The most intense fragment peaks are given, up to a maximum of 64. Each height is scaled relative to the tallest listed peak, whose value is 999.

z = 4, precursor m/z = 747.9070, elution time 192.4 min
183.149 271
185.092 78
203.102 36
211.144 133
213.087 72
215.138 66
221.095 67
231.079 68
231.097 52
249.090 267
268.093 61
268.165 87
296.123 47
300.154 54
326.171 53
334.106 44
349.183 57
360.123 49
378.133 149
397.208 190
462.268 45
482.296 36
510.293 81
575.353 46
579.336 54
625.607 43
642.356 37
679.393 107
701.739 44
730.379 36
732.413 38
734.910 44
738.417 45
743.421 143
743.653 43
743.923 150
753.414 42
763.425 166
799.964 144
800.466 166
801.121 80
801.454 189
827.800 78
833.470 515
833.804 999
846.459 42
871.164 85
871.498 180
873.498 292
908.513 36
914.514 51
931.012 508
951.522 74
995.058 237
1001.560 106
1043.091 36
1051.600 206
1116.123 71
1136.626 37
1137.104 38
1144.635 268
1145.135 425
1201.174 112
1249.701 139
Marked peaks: y22(3+) M+1 = 833.804, y22(3+) = 833.470, y16(2+) = 931.012, y20(2+) M+1 = 1145.135, y15(2+) = 873.498, int(LP-CO) = 183.149, y20(2+) = 1144.635, b2 = 249.090, y17(2+) = 995.058, y18(2+) = 1051.600, int(PLGE) = 397.208, y21(3+) M+1 = 801.454, y23(3+) M+1 = 871.498, y20(3+) = 763.425, y14(2+) M+1 = 800.466, y13(2+) M+1 = 743.923, b3 = 378.133, y14(2+) = 799.964, y13(2+) = 743.421, y22(2+) = 1249.701, int(LP) = 211.144, y21(2+) = 1201.174, y12(2+) = 679.393, y9 = 1001.560, int(PLG) = 268.165, y23(3+) = 871.164, int(PLGEL) = 510.293, y21(3+) = 801.121, b2-CH4SO = 185.092, int(TE-H2O) = 213.087, y19(2+) = 1116.123, b2-H2O = 231.079, a2 = 221.095, y3 = 349.183, y10(2+) = 579.336, int(LGE) = 300.154, int(TE) = 231.097, b3-H2O = 360.123, y5 = 575.353, y4 = 462.268, y13-NH3(2+) = 734.910, p-NH3(4+) = 743.653, int(TE-CO) = 203.102, y18-NH3(2+) = 1043.091
Putative IDs: {"M(+15.99)TELPLGELKDFLQSLRPSEILISSR": "almost certain"}
Explained intensity: 88%
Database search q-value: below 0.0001
Measured neutral mass: 2987.599 Da
Stretches of unproven order: M1-T2, S15-L16, P18-I21, S24-R26

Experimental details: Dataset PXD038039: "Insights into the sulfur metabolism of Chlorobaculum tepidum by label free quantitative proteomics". The biological source of the sample is Chlorobaculum tepidum TLS. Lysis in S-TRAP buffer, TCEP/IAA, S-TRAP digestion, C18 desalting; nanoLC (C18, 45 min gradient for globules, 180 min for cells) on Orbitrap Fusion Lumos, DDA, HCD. The proteins had been digested by trypsin. The technique used to fragment the peptides was HCD.